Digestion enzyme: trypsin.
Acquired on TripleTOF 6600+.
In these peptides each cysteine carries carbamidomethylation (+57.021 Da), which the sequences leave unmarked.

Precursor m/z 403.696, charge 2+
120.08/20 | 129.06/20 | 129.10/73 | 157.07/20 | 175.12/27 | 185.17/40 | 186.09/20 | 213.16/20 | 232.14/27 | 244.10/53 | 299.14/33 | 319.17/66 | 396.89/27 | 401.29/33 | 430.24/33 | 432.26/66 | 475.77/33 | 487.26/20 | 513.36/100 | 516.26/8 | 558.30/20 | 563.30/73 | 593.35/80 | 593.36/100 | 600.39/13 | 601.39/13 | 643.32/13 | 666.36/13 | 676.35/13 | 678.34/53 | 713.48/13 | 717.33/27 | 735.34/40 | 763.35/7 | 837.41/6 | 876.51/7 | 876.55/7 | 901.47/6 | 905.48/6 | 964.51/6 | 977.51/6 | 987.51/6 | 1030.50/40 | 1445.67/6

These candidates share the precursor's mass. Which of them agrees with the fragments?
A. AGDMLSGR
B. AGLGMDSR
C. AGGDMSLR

Answer: A
Per candidate, the matched b and y ions number 8 for A, 3 for B and 4 for C.

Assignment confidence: 99%
Matched peaks:
b2+ 129.06
y1+ 175.12
y2+ 232.14
b3+ 244.10
y3+ 319.17
y4+ 432.26
y5+ 563.30
y7-H2O+ 717.33
y7+ 735.34